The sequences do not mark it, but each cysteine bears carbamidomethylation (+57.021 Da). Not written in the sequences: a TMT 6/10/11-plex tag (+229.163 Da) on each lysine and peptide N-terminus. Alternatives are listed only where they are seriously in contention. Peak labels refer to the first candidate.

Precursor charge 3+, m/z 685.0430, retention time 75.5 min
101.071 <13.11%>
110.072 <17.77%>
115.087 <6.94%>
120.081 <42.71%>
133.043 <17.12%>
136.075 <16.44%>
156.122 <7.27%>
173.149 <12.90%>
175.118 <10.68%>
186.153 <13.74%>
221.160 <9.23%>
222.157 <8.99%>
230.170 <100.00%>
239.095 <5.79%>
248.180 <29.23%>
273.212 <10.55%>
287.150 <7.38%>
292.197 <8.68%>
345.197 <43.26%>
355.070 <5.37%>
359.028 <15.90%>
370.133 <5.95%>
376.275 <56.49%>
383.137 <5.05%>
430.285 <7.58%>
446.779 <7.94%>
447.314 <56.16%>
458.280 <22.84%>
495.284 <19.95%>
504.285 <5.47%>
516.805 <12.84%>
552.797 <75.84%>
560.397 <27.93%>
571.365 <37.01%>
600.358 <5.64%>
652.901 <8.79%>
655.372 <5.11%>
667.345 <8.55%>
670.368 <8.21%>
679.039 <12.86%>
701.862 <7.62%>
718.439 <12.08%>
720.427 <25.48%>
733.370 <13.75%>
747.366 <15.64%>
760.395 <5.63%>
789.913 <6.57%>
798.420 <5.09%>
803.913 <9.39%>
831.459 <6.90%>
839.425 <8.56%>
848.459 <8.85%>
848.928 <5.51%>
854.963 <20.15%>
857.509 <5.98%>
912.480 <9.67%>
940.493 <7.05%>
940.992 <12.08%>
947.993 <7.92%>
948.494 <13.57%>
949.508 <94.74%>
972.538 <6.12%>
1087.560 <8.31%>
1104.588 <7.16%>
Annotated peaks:
whole tag: 230.17
b7(2+): 552.80
y1: 376.28
y2: 447.31
b1: 345.20
imm(F): 120.08
b3: 571.37
y3: 560.40
y4: 720.43
b2: 458.28
y12(2+): 854.96
b6(2+): 495.28
imm(C(cam)): 133.04
b10(2+): 747.37
y10-NH3(2+): 733.37
imm(Q): 101.07
prec-H2O(3+): 679.04
b4: 718.44
b11(2+): 803.91
b12(2+): 839.43
b9(2+): 667.35
b7-NH3: 1087.56
a2: 430.29
b7: 1104.59
y5-NH3: 831.46
y11-NH3(2+): 789.91
b6-NH3: 972.54
b5-NH3: 857.51
y11(2+): 798.42
Possible identities:
- DLLFRDDTQCLAK | 99%
Error: -0.4 ppm
Matched intensity: 62%
Order not fixed by the main ion series: R5-D6, T8-Q9

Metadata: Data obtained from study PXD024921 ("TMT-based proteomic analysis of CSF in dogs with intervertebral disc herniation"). Source species: Canis lupus familiaris. Sample details: material: cerebrospinal fluid; multiplexed groups: intervertebral disc herniation and healthy control, with pooled internal standard. Peptides were produced with trypsin as the protease. Measurements were performed with Q Exactive Plus as the instrument.